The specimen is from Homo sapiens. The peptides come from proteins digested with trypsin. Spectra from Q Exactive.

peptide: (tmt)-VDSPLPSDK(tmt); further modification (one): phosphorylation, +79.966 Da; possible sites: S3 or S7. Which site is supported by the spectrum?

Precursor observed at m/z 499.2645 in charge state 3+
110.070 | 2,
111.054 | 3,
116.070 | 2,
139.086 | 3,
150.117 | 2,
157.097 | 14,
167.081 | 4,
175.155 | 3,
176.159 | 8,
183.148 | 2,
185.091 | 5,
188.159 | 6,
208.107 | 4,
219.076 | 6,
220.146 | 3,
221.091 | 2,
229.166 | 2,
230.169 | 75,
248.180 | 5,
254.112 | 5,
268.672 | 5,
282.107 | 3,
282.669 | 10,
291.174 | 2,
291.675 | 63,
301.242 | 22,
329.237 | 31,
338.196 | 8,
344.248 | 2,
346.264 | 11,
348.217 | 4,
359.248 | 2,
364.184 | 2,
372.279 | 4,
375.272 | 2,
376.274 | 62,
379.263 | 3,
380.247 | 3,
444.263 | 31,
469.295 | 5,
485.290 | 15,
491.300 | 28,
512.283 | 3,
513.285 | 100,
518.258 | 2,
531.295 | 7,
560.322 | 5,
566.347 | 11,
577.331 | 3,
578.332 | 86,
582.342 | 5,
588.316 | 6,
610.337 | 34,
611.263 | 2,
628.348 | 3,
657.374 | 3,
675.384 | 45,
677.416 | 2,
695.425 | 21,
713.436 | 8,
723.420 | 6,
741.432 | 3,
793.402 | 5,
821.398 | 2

The ions y4++ at 338.196, y3 at 578.332 and y4 at 675.384 fit S3 and not S7. The position is S3, as in (tmt)-VDS(ph)PLPSDK(tmt).

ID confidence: 99%
Assignments:
mz,ion
513.29,b3-H3PO4
578.33,y3
230.17,cleaved tag
376.27,y1
675.38,y4
610.34,b4-H3PO4
444.26,b2
329.24,b1
491.30,y2
301.24,a1
157.10,int(PS-CO)
338.20,y4++
723.42,b5-H3PO4
560.32,y3-H2O
185.09,int(PS)
793.40,a5
167.08,int(PS-H2O)
657.37,y4-H2O
359.25,y1-NH3
611.26,b3
821.40,b5